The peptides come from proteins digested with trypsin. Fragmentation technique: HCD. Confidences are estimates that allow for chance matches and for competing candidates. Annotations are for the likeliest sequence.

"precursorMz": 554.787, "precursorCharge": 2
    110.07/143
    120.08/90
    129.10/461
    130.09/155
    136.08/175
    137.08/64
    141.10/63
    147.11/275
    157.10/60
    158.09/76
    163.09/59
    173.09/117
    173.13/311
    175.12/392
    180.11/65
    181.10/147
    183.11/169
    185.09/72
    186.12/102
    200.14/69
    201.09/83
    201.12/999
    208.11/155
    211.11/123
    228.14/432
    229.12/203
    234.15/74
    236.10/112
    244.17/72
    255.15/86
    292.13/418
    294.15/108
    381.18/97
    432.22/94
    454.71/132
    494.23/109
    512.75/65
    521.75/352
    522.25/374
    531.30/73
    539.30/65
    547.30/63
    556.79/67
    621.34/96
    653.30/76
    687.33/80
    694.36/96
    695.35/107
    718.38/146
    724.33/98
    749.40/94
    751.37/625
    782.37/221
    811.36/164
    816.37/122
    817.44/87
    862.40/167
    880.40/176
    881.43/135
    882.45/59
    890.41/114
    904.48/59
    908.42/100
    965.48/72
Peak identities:
mz,ion
129.10,y1-H2O
228.14,b2
147.11,y1
782.37,y7
130.09,y1-NH3
718.38,y7-CH4SO
211.11,b2-NH3
381.18,y3
432.22,y8-H2O++
234.15,y2
200.14,a2
Best hit: LNVSNTVM(+15.99)SK
Confidence: 0.99
Modifications: oxidation on M8
Formula: C45H81N13O17S
Theoretical neutral mass: 1107.5594 Da
Bond coverage: 5 of 9
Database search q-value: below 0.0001
Precursor neutral mass: 1107.559 Da